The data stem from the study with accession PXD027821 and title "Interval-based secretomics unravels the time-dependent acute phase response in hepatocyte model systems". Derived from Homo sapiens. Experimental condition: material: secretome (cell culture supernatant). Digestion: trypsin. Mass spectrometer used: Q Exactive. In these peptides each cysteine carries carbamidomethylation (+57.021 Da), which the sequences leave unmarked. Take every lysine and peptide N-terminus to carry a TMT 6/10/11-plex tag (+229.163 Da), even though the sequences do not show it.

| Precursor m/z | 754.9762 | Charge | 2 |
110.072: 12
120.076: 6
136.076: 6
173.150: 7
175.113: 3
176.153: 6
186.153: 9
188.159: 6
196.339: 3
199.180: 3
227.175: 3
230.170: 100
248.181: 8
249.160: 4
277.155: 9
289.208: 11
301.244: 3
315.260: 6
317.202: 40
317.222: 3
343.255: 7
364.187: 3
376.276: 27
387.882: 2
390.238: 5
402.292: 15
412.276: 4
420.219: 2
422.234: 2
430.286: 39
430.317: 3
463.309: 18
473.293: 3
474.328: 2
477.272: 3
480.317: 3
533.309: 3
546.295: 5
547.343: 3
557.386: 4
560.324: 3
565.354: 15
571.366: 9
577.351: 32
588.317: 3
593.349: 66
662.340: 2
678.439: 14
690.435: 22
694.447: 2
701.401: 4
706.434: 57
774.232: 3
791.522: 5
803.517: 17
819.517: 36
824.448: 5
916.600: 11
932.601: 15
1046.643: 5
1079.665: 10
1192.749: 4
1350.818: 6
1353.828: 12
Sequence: SLYLLINSK (high)
Mods: only the fixed ones | Formula: C65[13C]8H123N13[15N]2O18 | Share of listed intensity explained: 78% | Bonds covered: 8 of 8 | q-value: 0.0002 | Protein match: Ubiquitin-protein ligase E3C (UBE3C, Q15386) | Taxon: Homo sapiens | Residues whose order the peaks leave open: none
Annotated peaks:
mz,ion
376.28,y1
463.31,y2
577.35,y3
690.44,y4
803.52,y5
916.60,y6
1079.67,y7
1192.75,y8
317.20,b1
430.29,b2
593.35,b3
706.43,b4
819.52,b5
932.60,b6
1046.64,b7
560.32,y3-NH3
412.28,b2-H2O
289.21,a1
402.29,a2
565.35,a3
678.44,a4
791.52,a5
199.18,internal-LL-CO
227.18,internal-LL
249.16,internal-LY-CO
277.16,internal-LY
390.24,internal-LYL
136.08,imm(Y)
230.17,whole tag